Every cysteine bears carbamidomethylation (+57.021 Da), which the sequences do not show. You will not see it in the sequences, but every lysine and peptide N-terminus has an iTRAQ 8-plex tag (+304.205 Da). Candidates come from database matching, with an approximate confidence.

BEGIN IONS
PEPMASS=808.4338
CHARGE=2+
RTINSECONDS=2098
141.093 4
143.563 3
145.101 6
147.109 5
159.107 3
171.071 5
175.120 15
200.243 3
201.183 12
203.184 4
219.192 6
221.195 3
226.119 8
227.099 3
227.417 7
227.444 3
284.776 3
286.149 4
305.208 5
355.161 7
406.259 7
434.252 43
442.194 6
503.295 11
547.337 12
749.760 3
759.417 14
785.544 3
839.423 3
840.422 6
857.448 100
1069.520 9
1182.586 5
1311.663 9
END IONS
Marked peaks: 175.12 [y1]; 226.12 [internal-PQ]; 286.15 [y2-NH3]; 355.16 [internal-PQE]; 406.26 [a1]; 434.25 [b1]; 442.19 [internal-PQES]; 503.30 [y4]; 547.34 [b2]; 759.42 [b4]; 839.42 [y7-H2O]; 840.42 [y7-NH3]; 857.45 [y7]; 1069.52 [y9]; 1182.59 [b8-H2O]
Top hit: ELPDPQESIQR
Match confidence: fairly confident
Mods: only the fixed ones | Calculated mass: 1614.8520 Da | Intensity explained: 74% | Precursor neutral mass: 1614.853 Da | Order not shown by the fragments: P3-D4, P5-E7, S8-Q10

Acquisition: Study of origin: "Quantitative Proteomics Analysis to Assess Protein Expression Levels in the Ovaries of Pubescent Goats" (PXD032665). The biological material was derived from Capra hircus. The sample: strain: Anhui white goat; material: ovary; itraq mix: prepubertal and pubertal ovaries. The proteins were cleaved with trypsin. The peptides were measured on Q Exactive HF.